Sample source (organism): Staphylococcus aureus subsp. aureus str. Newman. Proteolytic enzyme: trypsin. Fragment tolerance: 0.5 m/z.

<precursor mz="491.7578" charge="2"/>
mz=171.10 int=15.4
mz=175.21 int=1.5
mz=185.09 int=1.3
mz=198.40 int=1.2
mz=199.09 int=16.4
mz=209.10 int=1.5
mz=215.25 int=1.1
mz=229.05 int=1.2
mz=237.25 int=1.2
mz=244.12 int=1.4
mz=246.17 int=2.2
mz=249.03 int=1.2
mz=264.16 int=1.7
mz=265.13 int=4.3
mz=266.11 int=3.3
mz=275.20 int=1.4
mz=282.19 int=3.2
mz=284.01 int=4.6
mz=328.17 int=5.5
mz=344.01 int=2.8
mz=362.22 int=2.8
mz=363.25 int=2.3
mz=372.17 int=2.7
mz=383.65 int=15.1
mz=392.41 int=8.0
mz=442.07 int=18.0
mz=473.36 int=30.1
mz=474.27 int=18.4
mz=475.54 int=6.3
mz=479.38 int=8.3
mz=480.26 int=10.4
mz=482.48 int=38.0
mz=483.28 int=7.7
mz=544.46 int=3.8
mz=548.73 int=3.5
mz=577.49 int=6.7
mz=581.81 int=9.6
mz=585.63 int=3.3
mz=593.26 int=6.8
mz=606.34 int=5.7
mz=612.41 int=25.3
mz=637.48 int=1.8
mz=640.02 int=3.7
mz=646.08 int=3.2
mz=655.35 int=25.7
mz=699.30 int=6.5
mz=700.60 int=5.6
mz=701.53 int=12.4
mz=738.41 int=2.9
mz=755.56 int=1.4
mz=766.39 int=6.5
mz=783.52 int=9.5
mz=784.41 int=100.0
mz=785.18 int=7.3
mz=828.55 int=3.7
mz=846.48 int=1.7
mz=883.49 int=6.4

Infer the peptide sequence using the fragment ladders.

The precursor appears at m/z 491.7578 with charge 2+; its neutral mass is 981.501 Da.

Reading from the C-terminal end, the y series starts at water plus a proton (19.018):
y(n) 655.35: +636.33 = a stretch that the mass alone does not identify
y(n) 784.41: +129.06 = E
y(n) 883.49: +99.08 = V
Subtract the last y ion from the whole peptide (MH+): 99.02 = V

b fragments, read from the N-terminus, starting with one proton (1.007):
b2 199.09: +198.08 = a mass that would fit P + T, or V + V
b3 328.17: +129.08 = E
b(n) 699.30: +371.13 = a stretch that the mass alone does not identify
b(n) 828.55: +129.25 = E
Delta (MH+ - H2O - last b): 135.95 = a stretch that the mass alone does not identify

Partial sequence: VVE[371.13]E[135.95].

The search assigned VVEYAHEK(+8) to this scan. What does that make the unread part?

The gap of 371.13 is YAH, calculated 371.159.
The gap of 135.95 is K(+8), calculated 136.109.
Calculated mass 981.501 Da; observed 981.501 Da.

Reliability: firm, 99%
Marked peaks: y5 (655.35) | y6 (784.41) | y7 (883.49) | b2 (199.09) | b3 (328.17) | b6 (699.30) | b7 (828.55) | y6-18 (766.39) | b4-18 (473.36) | a2 (171.10) | parent-18^2 (482.48)